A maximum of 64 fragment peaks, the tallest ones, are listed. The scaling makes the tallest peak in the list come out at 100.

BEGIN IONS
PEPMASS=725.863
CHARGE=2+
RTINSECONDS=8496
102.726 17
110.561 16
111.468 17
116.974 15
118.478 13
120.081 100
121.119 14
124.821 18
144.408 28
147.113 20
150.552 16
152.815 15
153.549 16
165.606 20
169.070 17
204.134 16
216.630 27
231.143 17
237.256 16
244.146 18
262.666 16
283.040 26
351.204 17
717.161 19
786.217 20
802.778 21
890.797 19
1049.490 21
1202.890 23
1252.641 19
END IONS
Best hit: LAFAGFC[+57.0215]GYLFGK
Confidence: probable
Mods: carbamidomethylation on C7
Molecular formula: C71H99N15O16S
Intensity explained: 24%
Backbone bonds with an ion: 3 of 12
From protein: OCIA domain-containing protein 1 (ociad1, A0A671YHS1)
Organism: Sparus aurata
Observed mass: 1449.711 Da
Order taken from the database: L1-L10
Explained peaks: imm. F 120.081, y1 147.113, y2 204.134, y3 351.204

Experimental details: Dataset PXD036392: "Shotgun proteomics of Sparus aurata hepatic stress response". The biological source of the sample is Sparus aurata. Sample details: material: liver; trial: net handling; time: 45 days. Cleaved with trypsin. Instrument = Q Exactive.